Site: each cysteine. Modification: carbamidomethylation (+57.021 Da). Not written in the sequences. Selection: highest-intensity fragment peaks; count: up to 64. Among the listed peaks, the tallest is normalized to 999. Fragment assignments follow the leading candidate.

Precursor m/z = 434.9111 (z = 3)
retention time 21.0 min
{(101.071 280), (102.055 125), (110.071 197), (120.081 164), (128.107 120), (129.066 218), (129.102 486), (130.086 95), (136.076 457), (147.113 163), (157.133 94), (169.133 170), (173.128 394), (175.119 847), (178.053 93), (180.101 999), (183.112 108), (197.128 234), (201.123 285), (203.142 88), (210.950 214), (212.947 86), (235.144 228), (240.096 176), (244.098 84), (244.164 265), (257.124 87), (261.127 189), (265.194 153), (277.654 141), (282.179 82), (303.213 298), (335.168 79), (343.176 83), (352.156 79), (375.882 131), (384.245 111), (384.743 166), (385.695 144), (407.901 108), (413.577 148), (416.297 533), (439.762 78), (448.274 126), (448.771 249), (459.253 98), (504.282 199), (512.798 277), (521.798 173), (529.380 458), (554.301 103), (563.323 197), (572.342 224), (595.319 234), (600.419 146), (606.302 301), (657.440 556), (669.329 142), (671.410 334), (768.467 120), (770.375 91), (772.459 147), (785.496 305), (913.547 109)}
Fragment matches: 175.119 y(1) +R | 303.213 y(2) +K | 416.297 y(3) +L | 529.380 y(4) +L | 265.194 y(4)++ | 600.419 y(5) +A | 657.440 y(6) +G | 785.496 y(7) +Q | 913.547 y(8) +Q | 521.798 y(9)++ +E | 595.319 y(10)++ +M(ox) | 261.127 b(2) +LM(ox) | 768.467 y(7)-NH3 | 384.743 y(7)-NH3++ | 448.771 y(8)-NH3++ | 512.798 y(9)-H2O++ | 563.323 y(10)-CH4SO++ | 197.128 b(2)-CH4SO | 413.577 parent-CH4SO+++ | 257.124 int(QGA) | 101.071 imm. Q | 102.055 imm. E
Top hit: LM(ox)EQQGALLKR
Reliability: very high, 99%
Modifications: oxidation on M2
Monoisotopic mass: 1301.7126 Da
Mass error: -0.8 ppm
Share of listed intensity explained: 42%
Cleavages seen: 10 of 10
Taxon: Homo sapiens
Precursor neutral mass: 1301.711 Da
Order not fixed by the main ion series: none

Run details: The sample was prepared from Homo sapiens. The proteins had been digested by trypsin. Ions fragmented via HCD.